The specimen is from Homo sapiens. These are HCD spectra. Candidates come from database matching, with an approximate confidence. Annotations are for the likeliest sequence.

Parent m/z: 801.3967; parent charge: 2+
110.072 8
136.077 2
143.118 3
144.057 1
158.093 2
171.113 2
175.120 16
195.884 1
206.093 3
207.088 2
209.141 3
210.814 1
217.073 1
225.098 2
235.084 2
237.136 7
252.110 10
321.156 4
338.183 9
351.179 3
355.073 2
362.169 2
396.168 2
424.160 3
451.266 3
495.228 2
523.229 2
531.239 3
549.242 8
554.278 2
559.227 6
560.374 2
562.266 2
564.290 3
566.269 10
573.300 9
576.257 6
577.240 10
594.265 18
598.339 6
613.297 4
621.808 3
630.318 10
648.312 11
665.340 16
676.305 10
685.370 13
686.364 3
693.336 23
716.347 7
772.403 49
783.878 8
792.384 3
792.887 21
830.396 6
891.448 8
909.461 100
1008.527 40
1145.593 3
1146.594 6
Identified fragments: y1 +R 175.120 | y2 +Y 338.183 | y3 +I 451.266 | y4 +F 598.339 | y5 +S 685.370 | y6 +S 772.403 | y7 +H 909.461 | y8 +V 1008.527 | y9 +H 1145.593 | y9^2 573.300 | y10^2 +N 630.318 | y12^2 +GD 716.347 | b2 +GL 171.113 | b6 594.265 | b7 +V 693.336 | b8 +H 830.396 | b11^2 +SSF 576.257 | y1-NH3 158.093 | y2-NH3 321.156 | y7-H2O 891.448 | y9-H2O^2 564.290 | y10-NH3^2 621.808 | b6-NH3 577.240 | b7-NH3 676.305 | a2 143.118 | a6 566.269 | a7 665.340 | p-H2O^2 792.384 | p-NH3^2 792.887 | int HS-H2O 207.088 | int HV-CO 209.141 | int HS 225.098 | int HV 237.136 | int NH 252.110 | int NHV 351.179 | int GDNH 424.160 | immonium H 110.072 | immonium Y 136.077
Call: GLGDNHVHSSFIYR
Certainty: 0.99
Not ruled out: -
Formula: C71H104N22O21
Monoisotopic mass: 1600.7746 Da
Precursor error: +2.6 ppm
Explained intensity: 86%
Taxon: Homo sapiens